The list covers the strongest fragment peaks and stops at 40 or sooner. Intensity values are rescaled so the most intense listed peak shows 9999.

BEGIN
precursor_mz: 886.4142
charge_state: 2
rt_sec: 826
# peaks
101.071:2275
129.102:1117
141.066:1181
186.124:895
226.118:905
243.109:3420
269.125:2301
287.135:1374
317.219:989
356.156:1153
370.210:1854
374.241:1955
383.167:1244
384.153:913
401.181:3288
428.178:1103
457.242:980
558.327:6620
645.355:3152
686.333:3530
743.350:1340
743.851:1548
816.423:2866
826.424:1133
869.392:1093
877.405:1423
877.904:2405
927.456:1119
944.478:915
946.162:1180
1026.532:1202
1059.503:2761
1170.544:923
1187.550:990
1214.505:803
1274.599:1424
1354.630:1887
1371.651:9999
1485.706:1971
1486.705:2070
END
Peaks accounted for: y3 317.219; y4 374.241; y6 558.327; y7 645.355; y9 816.423; y10 944.478; y11 1059.503; y12 1187.550; y13 1274.599; y14 1371.651; y14^2 686.333; y15 1485.706; y15^2 743.350; b3 287.135; b4 401.181; b12 1214.505; y10-NH3 927.456; y12-NH3 1170.544; y14-NH3 1354.630; b2-H2O 141.066; b3-H2O 269.125; b4-H2O 383.167; b4-NH3 384.153; precursor-H2O^2 877.405; precursor-NH3^2 877.904; internal GK 186.124; internal QN 243.109; internal GNSP 356.156; internal PSGK 370.210; internal PSQD 428.178; immonium Q 101.071; y15^2+i 743.851; y15+i 1486.705
Best candidate: GTQNPSQDQGNSPSGKGL
Estimated confidence: 50%
Close rivals: GTQNPSQDQGNSPSGKGI - 50%
These differ only by I and L, which have the same mass.

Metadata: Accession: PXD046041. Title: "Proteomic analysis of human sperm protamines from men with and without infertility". Taxon: Homo sapiens. Recorded for this sample: material: sperm; extract: acid-extracted protamines, gel bands of protamine 1 and 2. Digestion enzyme: chymotrypsin. For these measurements the instrument was Orbitrap Fusion Lumos.